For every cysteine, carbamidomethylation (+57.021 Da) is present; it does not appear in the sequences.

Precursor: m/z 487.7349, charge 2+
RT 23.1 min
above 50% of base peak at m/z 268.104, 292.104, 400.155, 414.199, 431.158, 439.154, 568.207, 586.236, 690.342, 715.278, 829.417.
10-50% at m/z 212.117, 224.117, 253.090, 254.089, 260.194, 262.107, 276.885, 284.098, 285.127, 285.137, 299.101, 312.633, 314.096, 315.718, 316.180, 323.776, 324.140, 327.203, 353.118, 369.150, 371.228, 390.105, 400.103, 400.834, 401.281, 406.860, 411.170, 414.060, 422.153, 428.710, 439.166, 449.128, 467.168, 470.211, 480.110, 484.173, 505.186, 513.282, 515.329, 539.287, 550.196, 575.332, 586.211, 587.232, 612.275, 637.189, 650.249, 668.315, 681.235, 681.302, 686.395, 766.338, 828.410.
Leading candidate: FHDWELK
Conf.: 90%
PTMs: none; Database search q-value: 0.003; Stretches of unproven order: L6-K7
Assigned peaks: 260.194 -> y2, 690.342 -> y5, 414.199 -> y6²⁺, 285.137 -> b2, 400.155 -> b3, 586.236 -> b4, 715.278 -> b5, 371.228 -> y3-H2O

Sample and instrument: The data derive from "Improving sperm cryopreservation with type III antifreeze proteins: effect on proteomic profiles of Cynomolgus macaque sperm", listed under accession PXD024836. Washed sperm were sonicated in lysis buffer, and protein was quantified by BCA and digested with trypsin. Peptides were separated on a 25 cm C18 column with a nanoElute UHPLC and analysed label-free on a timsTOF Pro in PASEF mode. The protease used was trypsin. The instrument in this experiment was timsTOF Pro.